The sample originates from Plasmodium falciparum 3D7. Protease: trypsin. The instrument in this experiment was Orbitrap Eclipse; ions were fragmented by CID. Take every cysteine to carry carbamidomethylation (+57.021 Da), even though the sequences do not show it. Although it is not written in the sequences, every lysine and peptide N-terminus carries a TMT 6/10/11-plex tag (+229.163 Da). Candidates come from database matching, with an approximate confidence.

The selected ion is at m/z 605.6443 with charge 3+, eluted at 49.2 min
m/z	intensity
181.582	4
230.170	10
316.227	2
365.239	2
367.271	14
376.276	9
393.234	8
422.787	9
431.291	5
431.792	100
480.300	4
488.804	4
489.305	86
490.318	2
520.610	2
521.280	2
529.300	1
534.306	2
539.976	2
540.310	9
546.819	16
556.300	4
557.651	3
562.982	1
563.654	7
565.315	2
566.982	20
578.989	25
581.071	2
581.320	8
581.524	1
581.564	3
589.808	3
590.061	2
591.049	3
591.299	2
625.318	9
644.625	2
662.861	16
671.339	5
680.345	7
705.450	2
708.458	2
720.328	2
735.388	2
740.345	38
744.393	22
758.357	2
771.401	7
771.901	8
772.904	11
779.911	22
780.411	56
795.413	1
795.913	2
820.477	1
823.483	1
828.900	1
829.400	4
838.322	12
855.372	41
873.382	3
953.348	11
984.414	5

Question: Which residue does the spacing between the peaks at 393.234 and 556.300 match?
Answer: Taking the difference yields 163.066, in agreement with tyrosine (Y), residue mass 163.063.

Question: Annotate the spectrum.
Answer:
* 376.276 = y1
* 367.271 = y2²⁺
* 431.792 = y3²⁺
* 489.305 = y4²⁺
* 546.819 = y5²⁺
* 393.234 = b1
* 556.300 = b2
* 838.322 = b4
* 953.348 = b5
* 720.328 = b7²⁺
* 422.787 = y3-H2O²⁺
* 480.300 = y4-H2O²⁺
* 662.861 = y7-H3PO4²⁺
* 625.318 = b3-H3PO4
* 740.345 = b4-H3PO4
* 855.372 = b5-H3PO4
* 984.414 = b6-H3PO4
* 671.339 = b7-H3PO4²⁺
* 365.239 = a1
* 230.170 = whole tag

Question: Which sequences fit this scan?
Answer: YYS[Phospho]DDEKK [almost certain, 99%]

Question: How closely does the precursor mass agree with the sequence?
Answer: The calculated m/z equals 605.6442; accordingly, the error equals +0.2 ppm.